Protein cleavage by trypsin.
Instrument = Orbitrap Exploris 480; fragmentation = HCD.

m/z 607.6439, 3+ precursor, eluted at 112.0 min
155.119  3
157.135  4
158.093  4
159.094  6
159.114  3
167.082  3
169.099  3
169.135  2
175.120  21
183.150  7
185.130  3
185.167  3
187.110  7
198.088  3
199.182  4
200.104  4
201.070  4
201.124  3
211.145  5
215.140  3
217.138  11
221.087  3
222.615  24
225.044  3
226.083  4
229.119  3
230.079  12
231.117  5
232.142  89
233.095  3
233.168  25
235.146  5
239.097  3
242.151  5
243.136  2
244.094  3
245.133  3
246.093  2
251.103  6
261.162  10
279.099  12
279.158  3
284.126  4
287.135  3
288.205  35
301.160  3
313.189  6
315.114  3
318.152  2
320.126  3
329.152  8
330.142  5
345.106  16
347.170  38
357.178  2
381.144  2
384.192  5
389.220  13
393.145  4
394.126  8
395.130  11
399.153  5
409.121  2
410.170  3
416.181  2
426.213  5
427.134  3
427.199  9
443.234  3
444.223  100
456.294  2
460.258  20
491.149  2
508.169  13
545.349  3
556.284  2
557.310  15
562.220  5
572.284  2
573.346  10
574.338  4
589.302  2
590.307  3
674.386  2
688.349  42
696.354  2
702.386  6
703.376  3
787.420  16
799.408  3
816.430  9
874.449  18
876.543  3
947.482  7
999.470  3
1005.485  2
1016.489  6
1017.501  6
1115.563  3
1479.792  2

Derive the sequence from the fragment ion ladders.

With a charge of 3+, the precursor at m/z 607.6439 amounts to 1819.910 Da as a neutral molecule.

Beginning at water plus a proton (19.018), read the y ions from the C-terminus:
y1 175.120: +156.102 = R
y2 232.142: +57.022 = G
y3 347.170: +115.028 = maybe D
y4 444.223: +97.053 = P
y5 557.310: +113.087 = L/I
y6 688.349: +131.039 = M
y7 787.420: +99.071 = V
y8 874.449: +87.029 = S
y9 1005.485: +131.036 = M
Subtract the last y ion from the whole peptide (MH+): 815.43 = residues not identified by this step

Reading from the N-terminal end, the b series starts at a proton (1.007):
b2 261.162: +260.155 = a gap (could be F + L/I, in either order)
b3 389.220: +128.058 = Q
b4 460.258: +71.038 = A
b5 573.346: +113.088 = L/I
b6 702.386: +129.040 = E
b7 816.430: +114.044 = N

Combined: <gap 260.155>QALENMSVMLP<gap 115.028>GR. These steps give only the mass of each gap. Read L as L or I.

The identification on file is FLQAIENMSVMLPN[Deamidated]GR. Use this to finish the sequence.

260.155 Da is FL, whose residues add up to 260.152.
115.028 Da is N[Deamidated], whose residues add up to 115.027.
Calculated mass 1819.896 Da; observed 1819.910 Da.

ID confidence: 0.99
Peak identities:
y4	444.223
y2	232.142
y6	688.349
y3	347.170
a2	233.168
y4++	222.615
y1	175.120
b4	460.258
y8	874.449
y7	787.420
y5	557.310
b3	389.220
ML-CO internal	217.138
b2	261.162
b5	573.346
y4-NH3	427.199
b7	816.430
LP-CO internal	183.150
SV internal	187.110
b6	702.386
b9-H2O	1016.489
LQA internal	313.189
y3-NH3	330.142
y4-H2O	426.213
VM internal	231.117
LP internal	211.145
LQ internal	242.151
y1-NH3	158.093
QA internal	200.104
AI-CO internal	157.135
EN-H2O internal	226.083
EN internal	244.094
SV-CO internal	159.114
ML internal	245.133
a5	545.349
AI internal	185.130
b10-H2O	1115.563
b7-NH3	799.408
IE-CO internal	215.140
SV-H2O internal	169.099
b4-NH3	443.234
y5++	279.158
y9	1005.485
NM internal	246.093
IE internal	243.136
IEN internal	357.178
MSV internal	318.152